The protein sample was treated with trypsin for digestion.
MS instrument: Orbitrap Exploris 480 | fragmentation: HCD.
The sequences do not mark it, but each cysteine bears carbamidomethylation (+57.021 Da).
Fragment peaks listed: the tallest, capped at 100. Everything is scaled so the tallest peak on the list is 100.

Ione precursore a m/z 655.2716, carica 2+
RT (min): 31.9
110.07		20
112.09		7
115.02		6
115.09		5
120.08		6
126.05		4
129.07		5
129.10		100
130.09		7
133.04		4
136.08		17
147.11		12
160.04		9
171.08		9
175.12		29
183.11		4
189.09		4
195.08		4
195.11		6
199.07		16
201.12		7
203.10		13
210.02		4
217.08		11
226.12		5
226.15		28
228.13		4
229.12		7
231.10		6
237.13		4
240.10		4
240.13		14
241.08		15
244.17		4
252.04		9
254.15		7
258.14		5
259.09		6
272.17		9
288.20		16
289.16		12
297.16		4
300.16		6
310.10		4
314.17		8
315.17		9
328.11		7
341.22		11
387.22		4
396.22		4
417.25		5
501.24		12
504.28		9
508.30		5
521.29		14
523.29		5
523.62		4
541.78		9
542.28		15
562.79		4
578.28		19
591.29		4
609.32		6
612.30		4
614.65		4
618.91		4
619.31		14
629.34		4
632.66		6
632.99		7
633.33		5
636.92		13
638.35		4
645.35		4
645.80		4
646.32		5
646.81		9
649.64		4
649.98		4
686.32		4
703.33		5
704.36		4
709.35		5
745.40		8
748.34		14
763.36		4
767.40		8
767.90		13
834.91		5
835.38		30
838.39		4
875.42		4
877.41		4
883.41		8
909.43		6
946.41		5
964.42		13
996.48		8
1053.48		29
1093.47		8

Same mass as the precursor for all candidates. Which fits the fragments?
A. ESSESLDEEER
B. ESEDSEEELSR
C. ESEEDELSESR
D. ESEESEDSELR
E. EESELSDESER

Final answer: D, ESEESEDSELR.

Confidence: 0.99
Peak identities: 835.38: y7+, 175.12: y1+, 288.20: y2+, 199.07: b2-H2O+, 619.31: y5+, 748.34: y6+, 964.42: y8+, 217.08: b2+, 504.28: y4+, 1093.47: y9+, 328.11: b3-H2O+, 112.09: imm(R-NH3), 946.41: y8-H2O+, 417.25: y3+, 189.09: a2+